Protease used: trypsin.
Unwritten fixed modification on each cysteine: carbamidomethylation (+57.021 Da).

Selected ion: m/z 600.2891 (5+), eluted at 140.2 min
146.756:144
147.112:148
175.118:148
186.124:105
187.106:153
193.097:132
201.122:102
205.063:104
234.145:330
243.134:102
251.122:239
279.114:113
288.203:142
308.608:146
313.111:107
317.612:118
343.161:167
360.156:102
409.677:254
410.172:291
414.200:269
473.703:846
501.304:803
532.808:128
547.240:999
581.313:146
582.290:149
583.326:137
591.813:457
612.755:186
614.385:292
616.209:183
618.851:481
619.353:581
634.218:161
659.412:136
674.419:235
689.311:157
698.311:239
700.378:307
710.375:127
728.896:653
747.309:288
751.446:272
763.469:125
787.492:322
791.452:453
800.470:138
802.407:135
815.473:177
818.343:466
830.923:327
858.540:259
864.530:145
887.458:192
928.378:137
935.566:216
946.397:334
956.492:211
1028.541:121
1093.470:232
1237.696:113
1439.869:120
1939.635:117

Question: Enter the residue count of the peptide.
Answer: It has 27 residues.

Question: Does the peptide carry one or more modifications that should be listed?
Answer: Yes, the peptide has oxidation on M13.

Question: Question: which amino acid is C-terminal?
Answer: It is lysine (K).

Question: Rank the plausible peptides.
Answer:
1. EHHDDLAQFMLGM[Oxidation]GYATEALHLPGISK, 99%

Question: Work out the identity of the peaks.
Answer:
147.112 → y1
201.122 → internal-IS
205.063 → internal-GM[Oxidation]
234.145 → y2
251.122 → internal-FM-CO
279.114 → internal-FM
308.608 → b5-H2O^2
317.612 → b5^2
409.677 → b7^2
473.703 → b8^2
501.304 → y5
532.808 → y10^2
547.240 → b9^2
583.326 → y11^2
612.755 → b10^2
614.385 → y6
616.209 → b5-H2O
618.851 → y12^2
619.353 → y12^2+i
634.218 → b5
689.311 → b12-NH3^2
700.378 → y13^2
728.896 → y14^2
747.309 → b6
751.446 → y7
802.407 → y15^2
818.343 → b7
830.923 → y16^2
864.530 → y8
887.458 → y17^2
928.378 → b8-H2O
935.566 → y9
946.397 → b8
1093.470 → b9

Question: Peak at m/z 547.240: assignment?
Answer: You are looking at b9^2 at m/z 547.240, which corresponds to the first 9 residues (EHHDDLAQF), charge 2+.